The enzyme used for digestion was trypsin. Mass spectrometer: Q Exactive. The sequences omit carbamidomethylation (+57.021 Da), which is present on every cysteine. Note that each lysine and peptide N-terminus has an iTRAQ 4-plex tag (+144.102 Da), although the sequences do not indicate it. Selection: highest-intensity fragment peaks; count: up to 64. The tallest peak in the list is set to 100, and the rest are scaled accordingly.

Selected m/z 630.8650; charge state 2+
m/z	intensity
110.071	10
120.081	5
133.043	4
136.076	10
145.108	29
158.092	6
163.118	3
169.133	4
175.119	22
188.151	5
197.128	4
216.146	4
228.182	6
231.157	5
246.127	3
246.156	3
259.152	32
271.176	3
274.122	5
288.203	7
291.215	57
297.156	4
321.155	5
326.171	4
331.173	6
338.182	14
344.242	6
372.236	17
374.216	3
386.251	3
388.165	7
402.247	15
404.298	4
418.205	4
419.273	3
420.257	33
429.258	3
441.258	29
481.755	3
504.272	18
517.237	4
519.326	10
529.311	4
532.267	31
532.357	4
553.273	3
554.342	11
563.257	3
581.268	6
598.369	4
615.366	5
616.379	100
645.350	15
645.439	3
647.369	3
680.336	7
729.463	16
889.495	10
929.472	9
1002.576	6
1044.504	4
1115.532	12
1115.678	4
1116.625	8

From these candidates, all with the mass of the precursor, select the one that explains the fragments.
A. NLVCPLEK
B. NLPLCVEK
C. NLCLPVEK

Candidate C, NLCLPVEK. Matched b and y ions stand at 6 for A, 7 for B and 11 for C.

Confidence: 0.99
Fragment annotation:
133.04  C(cam) immonium
145.11  whole tag
169.13  PV-CO internal
197.13  PV internal
231.16  a1
246.13  LC-CO internal
259.15  b1
274.12  LC internal
291.22  y1
326.17  PVE internal
344.24  a2
372.24  b2
402.25  y2-H2O
420.26  y2
504.27  a3
519.33  y3
532.27  b3
598.37  y4-H2O
616.38  y4
645.35  b4
729.46  y5
889.50  y6
1002.58  y7